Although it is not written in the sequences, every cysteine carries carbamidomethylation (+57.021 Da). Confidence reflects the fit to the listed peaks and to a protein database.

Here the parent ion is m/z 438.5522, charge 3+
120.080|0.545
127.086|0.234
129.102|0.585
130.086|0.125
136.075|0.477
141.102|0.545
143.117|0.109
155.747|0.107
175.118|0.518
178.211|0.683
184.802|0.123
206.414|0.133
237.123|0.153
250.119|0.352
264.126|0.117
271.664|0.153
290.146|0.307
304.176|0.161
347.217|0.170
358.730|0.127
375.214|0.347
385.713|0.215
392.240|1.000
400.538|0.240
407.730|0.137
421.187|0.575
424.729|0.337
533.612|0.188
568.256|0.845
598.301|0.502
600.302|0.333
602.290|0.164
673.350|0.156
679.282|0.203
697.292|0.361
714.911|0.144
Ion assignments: y1 +R = 175.12, y2 +D = 290.15, y3 +M = 421.19, y4 +F = 568.26, y5 +E = 697.29, b2 +RF = 304.18, b3 +A = 375.21, y5-H2O = 679.28, a3 = 347.22, F immonium = 120.08
Peptide candidates: {"RFAK(+114.04)EFMDR": 0.99}
Modified residues: a diglycine remnant of ubiquitin on K4
Chemical formula: C57H88N18O16S
Monoisotopic mass: 1312.6346 Da
Precursor error: +0.1 ppm
Backbone bonds with an ion: 7 of 8
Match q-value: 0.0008
Species: Homo sapiens
Observed mass: 1312.635 Da
Residues whose order the peaks leave open: R1-F2

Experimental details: Taxonomy: Homo sapiens. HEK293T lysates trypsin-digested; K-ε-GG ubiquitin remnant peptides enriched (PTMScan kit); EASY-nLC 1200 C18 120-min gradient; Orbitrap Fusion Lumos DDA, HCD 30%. Experimental condition: strain: HEK293T; material: cells; genotype: mysterin RZ finger mutant (H4509A) overexpression; extract: K-ε-GG ubiquitin remnant peptide enrichment. Peptides were produced with trypsin as the protease. Precursors were fragmented using HCD; instrument: Orbitrap Fusion Lumos.